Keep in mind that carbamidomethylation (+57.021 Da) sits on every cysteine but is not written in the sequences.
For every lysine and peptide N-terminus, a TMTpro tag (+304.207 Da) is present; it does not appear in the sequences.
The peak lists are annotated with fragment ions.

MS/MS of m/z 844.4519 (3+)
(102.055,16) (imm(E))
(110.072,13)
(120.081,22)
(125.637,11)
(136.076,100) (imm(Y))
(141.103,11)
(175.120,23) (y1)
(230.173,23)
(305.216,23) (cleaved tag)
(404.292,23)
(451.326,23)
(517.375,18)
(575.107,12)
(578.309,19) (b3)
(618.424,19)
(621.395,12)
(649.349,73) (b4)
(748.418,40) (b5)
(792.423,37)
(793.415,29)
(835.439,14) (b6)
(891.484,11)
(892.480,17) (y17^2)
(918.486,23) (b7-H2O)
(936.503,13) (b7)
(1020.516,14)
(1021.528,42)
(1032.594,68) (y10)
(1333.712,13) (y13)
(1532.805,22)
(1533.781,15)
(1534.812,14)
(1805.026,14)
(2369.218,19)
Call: SGEAVSTYVSVDPATGAIYALR
P(correct): 90%
Chemical formula: C106[13C]7H180N26[15N]2O37
Precursor mass error: +3.9 ppm
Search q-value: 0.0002
Protein match: Protocadherin-8 (Pcdh8, Q7TSK3)
Position in protein: 544-565
Residues the ladder does not order: S1-E3, Y8-V9, S10-D12, P13-L21

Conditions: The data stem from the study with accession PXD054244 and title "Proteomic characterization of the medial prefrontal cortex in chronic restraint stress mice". The sample was taken from Mus musculus. Chronic restraint stress was used to model depression in mice, and proteins of the medial prefrontal cortex were compared between stressed and control mice by TMT-labelled quantitative proteomics. Differential proteins were analysed for functional enrichment, pointing to synaptic function, autophagy and Wnt2b/beta-catenin signalling. Conditions of this sample: material: medial prefrontal cortex. Proteolytic enzyme: trypsin. Recorded on Orbitrap Fusion Lumos.